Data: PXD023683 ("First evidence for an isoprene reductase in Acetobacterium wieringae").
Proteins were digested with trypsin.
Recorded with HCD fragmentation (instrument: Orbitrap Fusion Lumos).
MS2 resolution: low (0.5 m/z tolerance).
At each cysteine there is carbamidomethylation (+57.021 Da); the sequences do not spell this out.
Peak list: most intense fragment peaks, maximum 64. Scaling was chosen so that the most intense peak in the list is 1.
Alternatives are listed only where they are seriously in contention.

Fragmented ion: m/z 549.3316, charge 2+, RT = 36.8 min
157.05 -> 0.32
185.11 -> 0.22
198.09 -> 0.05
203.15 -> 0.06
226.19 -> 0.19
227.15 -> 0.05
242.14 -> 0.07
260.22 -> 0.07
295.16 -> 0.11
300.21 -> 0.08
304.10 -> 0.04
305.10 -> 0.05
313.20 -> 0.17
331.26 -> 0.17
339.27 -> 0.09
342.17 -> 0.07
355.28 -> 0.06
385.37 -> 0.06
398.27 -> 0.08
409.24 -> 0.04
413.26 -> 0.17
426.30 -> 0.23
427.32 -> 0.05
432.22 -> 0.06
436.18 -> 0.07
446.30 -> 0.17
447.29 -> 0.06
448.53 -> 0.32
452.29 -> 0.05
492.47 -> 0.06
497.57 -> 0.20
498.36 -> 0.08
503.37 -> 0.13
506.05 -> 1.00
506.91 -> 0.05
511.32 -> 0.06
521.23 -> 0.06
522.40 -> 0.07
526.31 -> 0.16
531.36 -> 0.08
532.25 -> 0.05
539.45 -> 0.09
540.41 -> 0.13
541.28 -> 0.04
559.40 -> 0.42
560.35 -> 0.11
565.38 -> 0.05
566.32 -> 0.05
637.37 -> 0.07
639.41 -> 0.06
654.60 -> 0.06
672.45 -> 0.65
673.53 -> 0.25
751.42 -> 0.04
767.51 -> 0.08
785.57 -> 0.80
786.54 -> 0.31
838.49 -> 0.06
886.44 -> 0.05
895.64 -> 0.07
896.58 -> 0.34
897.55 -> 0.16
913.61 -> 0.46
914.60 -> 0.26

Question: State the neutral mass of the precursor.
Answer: 1096.649 Da, calculated as (m/z − 1.00728) × 2.

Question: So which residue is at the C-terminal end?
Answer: K = lysine.

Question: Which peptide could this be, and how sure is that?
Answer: SPQLILDAIK (prob. 99%)

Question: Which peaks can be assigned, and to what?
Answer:
y2 260.22
y3 331.26
y4 446.30
y5 559.40
y6 672.45
y7 785.57
y8 913.61
y9++ 506.05
b2 185.11
b3 313.20
b4 426.30
b5 539.45
b8 838.49
y2-H2O 242.14
y8-H2O 895.64
y8-NH3 896.58
b3-H2O 295.16
b4-NH3 409.24
b5-NH3 522.40
a2 157.05
a4 398.27
a5 511.32
precursor-H2O++ 540.41
b4 M+1 427.32
y4 M+1 447.29
y5 M+1 560.35
y6 M+1 673.53
y7 M+1 786.54
y8-NH3 M+1 897.55
y8 M+1 914.60

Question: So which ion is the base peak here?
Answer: m/z 506.05 is labelled y9++, which refers to the last 9 residues (PQLILDAIK), charge 2+.